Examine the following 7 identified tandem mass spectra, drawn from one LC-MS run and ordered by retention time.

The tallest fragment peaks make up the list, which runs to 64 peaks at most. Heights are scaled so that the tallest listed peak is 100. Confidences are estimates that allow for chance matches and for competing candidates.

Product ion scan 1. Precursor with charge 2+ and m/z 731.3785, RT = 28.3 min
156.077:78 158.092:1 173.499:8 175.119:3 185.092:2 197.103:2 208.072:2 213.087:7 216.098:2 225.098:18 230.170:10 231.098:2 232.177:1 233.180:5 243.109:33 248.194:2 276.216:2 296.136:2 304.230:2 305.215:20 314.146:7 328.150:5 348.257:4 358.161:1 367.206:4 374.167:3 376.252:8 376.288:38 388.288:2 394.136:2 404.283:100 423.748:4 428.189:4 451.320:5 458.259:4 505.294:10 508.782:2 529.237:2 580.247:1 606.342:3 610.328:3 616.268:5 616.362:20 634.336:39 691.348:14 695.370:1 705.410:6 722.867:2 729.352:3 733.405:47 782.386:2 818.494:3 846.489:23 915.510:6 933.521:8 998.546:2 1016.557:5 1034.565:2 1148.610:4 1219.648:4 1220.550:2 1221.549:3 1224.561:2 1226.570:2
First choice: [+304.2071]-AEEVLSTNASH, 0.99
Peak labels:
  156.08 y1
  216.10 internal TN
  225.10 y2-H2O
  243.11 y2
  296.14 y3-H2O
  305.22 intact tag
  314.15 y3
  348.26 a1
  358.16 internal EEV
  374.17 internal STNA
  376.25 b1
  428.19 y4
  505.29 b2
  529.24 y5
  606.34 a3
  616.27 y6
  634.34 b3
  705.41 a4
  722.87 precursor-NH3++
  729.35 y7
  733.41 b4
  818.49 a5
  846.49 b5
  915.51 b6-H2O
  933.52 b6
  1016.56 b7-H2O
  1034.57 b7
  1148.61 b8
  1219.65 b9

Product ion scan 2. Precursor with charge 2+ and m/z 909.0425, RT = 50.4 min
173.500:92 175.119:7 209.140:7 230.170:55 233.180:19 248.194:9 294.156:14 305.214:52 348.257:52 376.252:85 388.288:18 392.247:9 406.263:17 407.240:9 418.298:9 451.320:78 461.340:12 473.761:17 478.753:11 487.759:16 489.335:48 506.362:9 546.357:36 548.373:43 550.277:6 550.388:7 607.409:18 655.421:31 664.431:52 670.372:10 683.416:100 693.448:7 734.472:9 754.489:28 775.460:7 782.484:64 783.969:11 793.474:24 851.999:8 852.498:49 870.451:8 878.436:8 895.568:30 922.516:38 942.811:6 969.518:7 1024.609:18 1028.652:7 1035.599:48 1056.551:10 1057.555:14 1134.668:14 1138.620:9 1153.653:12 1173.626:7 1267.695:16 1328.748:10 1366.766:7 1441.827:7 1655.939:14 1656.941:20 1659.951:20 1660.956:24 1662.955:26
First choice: [+304.2071]-AIGHVIEEGGVK[+304.2071], 0.99
Peak labels:
  294.16 internal GHV
  305.21 intact tag
  348.26 a1
  376.25 b1
  407.24 internal IGHV
  451.32 y1
  461.34 a2
  489.34 b2
  546.36 b3
  550.39 y2
  607.41 y3
  655.42 a4
  664.43 y4
  683.42 b4
  754.49 a5
  775.46 y5-H2O
  782.48 b5
  793.47 y5
  895.57 b6
  922.52 y6
  1024.61 b7
  1035.60 y7
  1134.67 y8
  1153.65 b8
  1267.70 b10
  1328.75 y10
  1366.77 b11
  1441.83 y11

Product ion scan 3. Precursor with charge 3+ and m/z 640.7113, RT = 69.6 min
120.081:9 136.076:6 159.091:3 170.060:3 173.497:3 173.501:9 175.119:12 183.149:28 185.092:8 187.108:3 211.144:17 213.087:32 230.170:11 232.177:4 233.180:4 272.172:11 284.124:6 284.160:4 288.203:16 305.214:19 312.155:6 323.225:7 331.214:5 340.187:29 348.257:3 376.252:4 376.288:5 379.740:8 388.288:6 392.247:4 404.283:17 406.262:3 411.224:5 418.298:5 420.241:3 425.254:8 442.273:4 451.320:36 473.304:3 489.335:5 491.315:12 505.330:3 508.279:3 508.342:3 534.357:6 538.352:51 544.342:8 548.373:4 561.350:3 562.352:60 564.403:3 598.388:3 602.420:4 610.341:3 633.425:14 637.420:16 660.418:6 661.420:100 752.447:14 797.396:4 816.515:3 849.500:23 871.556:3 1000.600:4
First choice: [+304.2071]-VSAVPIEAPDVSK[+304.2071], 0.99
Peak labels:
  183.15 internal PI-CO
  185.09 internal PD-CO
  187.11 internal VS
  211.14 internal PI
  213.09 internal PD
  284.12 internal APD
  305.21 intact tag
  312.16 internal PDV
  340.19 internal PIE
  376.29 a1
  404.28 b1
  411.22 internal PIEA
  425.25 y5++
  451.32 y1
  473.30 b2-H2O
  491.32 b2
  508.28 internal PIEAP
  534.36 a3
  538.35 y2
  544.34 b3-H2O
  562.35 b3
  633.43 a4
  637.42 y3
  661.42 b4
  752.45 y4
  849.50 y5
  871.56 b6
  1000.60 b7

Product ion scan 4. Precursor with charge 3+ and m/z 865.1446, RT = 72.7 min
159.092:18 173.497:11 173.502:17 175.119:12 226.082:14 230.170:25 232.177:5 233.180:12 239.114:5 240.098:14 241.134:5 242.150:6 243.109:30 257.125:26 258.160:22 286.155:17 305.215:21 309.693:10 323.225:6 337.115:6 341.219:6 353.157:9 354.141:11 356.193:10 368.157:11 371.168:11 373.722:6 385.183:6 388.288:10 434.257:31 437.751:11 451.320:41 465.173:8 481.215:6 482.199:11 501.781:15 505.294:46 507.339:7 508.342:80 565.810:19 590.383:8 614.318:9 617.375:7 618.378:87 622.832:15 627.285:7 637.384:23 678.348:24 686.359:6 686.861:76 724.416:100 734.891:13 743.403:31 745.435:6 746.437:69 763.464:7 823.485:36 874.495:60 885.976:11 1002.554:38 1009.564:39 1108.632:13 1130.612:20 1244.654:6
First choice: [+304.2071]-EAIQQQQNQLVWVSEGK[+304.2071], 0.99
Peak labels:
  159.09 imm W
  242.15 internal IQ
  243.11 internal QN
  257.13 internal QQ
  258.16 internal VW-CO
  286.16 internal VW
  305.22 intact tag
  341.22 internal QLV
  356.19 internal NQL
  371.17 internal QQN
  385.18 internal QQQ
  434.26 b1
  451.32 y1
  505.29 b2
  508.34 y2
  590.38 a3
  618.38 b3
  637.38 y3
  724.42 y4
  746.44 b4
  823.49 y5
  874.50 b5
  1002.55 b6
  1009.56 y6
  1108.63 y7
  1130.61 b7
  1244.65 b8

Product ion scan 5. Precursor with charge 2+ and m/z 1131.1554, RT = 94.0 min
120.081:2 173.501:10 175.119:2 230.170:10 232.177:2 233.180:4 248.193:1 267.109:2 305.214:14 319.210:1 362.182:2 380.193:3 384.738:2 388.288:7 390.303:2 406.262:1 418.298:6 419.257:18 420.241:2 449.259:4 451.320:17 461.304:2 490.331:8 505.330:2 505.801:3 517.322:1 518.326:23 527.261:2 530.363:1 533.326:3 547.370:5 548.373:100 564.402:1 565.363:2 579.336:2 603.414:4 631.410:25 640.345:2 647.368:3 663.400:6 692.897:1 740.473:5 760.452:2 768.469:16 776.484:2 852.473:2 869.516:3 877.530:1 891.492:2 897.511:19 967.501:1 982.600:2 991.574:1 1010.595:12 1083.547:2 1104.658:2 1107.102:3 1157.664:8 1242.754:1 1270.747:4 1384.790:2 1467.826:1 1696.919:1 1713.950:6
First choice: [+304.2071]-NVIHELFLNTLDPK[+304.2071], 0.99
Peak labels:
  120.08 imm F
  267.11 internal HE
  305.21 intact tag
  362.18 internal IHE-H2O
  380.19 internal IHE
  419.26 b1
  451.32 y1
  490.33 a2
  518.33 b2
  527.26 internal HELF
  530.36 y2-H2O
  548.37 y2
  579.34 b7++
  603.41 a3
  631.41 b3
  663.40 y3
  692.90 b9++
  740.47 a4
  768.47 b4
  776.48 y4
  869.52 a5
  877.53 y5
  897.51 b5
  982.60 a6
  991.57 y6
  1010.60 b6
  1104.66 y7
  1157.66 b7
  1242.75 a8
  1270.75 b8
  1384.79 b9
  1467.83 b10-H2O
  1696.92 b12-NH3
  1713.95 b12

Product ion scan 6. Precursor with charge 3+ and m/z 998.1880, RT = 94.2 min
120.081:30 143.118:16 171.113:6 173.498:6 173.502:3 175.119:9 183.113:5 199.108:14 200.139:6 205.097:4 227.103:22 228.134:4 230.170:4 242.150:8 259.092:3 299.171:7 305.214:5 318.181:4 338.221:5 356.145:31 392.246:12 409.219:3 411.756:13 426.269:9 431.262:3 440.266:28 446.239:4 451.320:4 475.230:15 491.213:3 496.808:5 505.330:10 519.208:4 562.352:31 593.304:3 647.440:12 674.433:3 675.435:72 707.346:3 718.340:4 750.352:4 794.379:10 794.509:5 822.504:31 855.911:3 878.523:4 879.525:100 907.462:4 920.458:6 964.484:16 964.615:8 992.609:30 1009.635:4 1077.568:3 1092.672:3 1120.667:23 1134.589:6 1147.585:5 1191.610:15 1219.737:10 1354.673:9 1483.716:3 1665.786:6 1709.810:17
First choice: [+304.2071]-SLGLFGIQVPEEYGGLGLSNTM[+15.9949]YAR, 0.90
Peak labels:
  120.08 imm F
  143.12 internal LG-CO
  171.11 internal LG
  175.12 y1
  199.11 internal PE-CO
  200.14 internal QV-CO
  205.10 internal FG
  227.10 internal PE
  228.13 internal QV
  242.15 internal IQ
  259.09 internal EE
  299.17 internal GIQ
  305.21 intact tag
  318.18 internal GLF
  356.15 internal PEE
  392.25 b1
  409.22 y3
  431.26 internal LGLF
  446.24 internal FGIQ
  505.33 b2
  519.21 internal PEEY
  562.35 b3
  593.30 y5-CH4SO
  647.44 a4
  675.44 b4
  707.35 y6-CH4SO
  794.38 y7-CH4SO
  794.51 a5
  822.50 b5
  879.53 b6
  907.46 y8-CH4SO
  964.48 y9-CH4SO
  964.62 a7
  992.61 b7
  1077.57 y10-CH4SO
  1092.67 a8
  1120.67 b8
  1134.59 y11-CH4SO
  1191.61 y12-CH4SO
  1219.74 b9
  1354.67 y13-CH4SO
  1483.72 y14-CH4SO
  1709.81 y16-CH4SO

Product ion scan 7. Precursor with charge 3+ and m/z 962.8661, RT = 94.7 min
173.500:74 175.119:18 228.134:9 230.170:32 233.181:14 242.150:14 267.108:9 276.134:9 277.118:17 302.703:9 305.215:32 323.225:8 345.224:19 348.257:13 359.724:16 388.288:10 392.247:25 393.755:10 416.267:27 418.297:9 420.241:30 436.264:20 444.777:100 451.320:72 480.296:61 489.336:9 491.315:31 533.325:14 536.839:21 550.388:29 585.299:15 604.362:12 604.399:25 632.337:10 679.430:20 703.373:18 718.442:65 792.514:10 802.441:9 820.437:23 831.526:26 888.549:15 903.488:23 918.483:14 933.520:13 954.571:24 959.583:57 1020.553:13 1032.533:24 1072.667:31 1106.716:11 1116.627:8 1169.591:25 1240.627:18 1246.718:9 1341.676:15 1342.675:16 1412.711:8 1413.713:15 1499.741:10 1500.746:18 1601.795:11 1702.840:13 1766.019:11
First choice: [+304.2071]-SVLNLGALLTTSATAHETVATGEGLR, 0.99
Peak labels:
  175.12 y1
  242.15 internal LGA
  305.22 intact tag
  345.22 y3
  392.25 b1
  491.32 b2
  585.30 y11++
  604.40 b3
  632.34 y6
  703.37 y7
  718.44 b4
  802.44 y8
  831.53 b5
  888.55 b6
  903.49 y9
  959.58 b7
  1032.53 y10
  1072.67 b8
  1169.59 y11
  1240.63 y12
  1341.68 y13
  1342.68 y13 13C
  1412.71 y14
  1499.74 y15
  1500.75 y15 13C
Likely also present: [+304.2071]-DLATDLSLIEVK[+304.2071], 2+, precursor 963.08. Ions: y1 451.32, b2 533.33, y2 550.39, b3 604.36, y3 679.43, y4 792.51, b5 820.44, b6 933.52, b7 1020.55, b9 1246.72

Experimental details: The sample derives from Rattus norvegicus. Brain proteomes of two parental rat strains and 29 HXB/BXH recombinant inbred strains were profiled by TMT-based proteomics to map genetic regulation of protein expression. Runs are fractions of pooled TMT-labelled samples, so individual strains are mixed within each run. Recorded for this sample: material: whole brain. Digestion: trypsin. Run on Orbitrap Fusion, fragmented with HCD.